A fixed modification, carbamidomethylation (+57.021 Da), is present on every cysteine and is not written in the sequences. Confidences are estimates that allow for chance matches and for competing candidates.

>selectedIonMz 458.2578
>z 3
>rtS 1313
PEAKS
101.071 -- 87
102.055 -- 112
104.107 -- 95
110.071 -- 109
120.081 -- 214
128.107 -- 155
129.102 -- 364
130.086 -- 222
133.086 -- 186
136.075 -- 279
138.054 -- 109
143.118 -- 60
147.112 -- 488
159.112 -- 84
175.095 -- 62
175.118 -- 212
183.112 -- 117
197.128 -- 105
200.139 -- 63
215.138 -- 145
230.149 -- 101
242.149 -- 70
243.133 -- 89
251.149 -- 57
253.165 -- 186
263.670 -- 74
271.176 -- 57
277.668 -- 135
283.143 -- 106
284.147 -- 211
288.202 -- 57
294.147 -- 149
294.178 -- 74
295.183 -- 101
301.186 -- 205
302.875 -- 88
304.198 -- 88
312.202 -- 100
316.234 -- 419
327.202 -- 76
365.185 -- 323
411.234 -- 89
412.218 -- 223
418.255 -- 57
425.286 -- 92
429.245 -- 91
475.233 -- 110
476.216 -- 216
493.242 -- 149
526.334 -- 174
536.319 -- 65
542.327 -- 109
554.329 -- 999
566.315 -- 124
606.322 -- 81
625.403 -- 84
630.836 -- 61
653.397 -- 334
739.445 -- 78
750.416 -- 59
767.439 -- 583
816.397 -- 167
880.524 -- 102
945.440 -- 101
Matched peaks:
- 101.071: Imm-Q
- 102.055: Imm-E
- 128.107: a1+
- 129.102: y1-H2O+
- 130.086: y1-NH3+
- 147.112: y1+
- 215.138: int LE-CO
- 230.149: y2-CH4SO+
- 242.149: int LQ
- 243.133: int LE
- 277.668: b4++
- 294.147: y2+
- 301.186: y3-CH4SO+
- 312.202: b2+
- 327.202: b5++
- 365.185: y3+
- 425.286: b3+
- 429.245: y4-CH4SO+
- 475.233: y4-H2O+
- 476.216: y4-NH3+
- 493.242: y4+
- 526.334: a4+
- 536.319: b4-H2O+
- 542.327: y5-CH4SO+
- 554.329: b4+
- 606.322: y5+
- 625.403: a5+
- 653.397: b5+
- 739.445: a6+
- 750.416: b6-NH3+
- 767.439: b6+
- 880.524: b7+
What it could be:
1. (ac)-LRLEVNLQAM(ox)K (probable)
Chemical formula: C59H105N17O18S; Theoretical neutral mass: 1371.7544 Da; Precursor mass error: -2.1 ppm; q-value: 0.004; Organism: Mus musculus; Neutral mass: 1371.752 Da; Residues whose order the peaks leave open: L1-R2

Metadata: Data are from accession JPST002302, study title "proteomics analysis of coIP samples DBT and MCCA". Sample species: Mus musculus. Proteolytic enzyme: trypsin. Fragmentation by HCD; spectra measured on Q Exactive.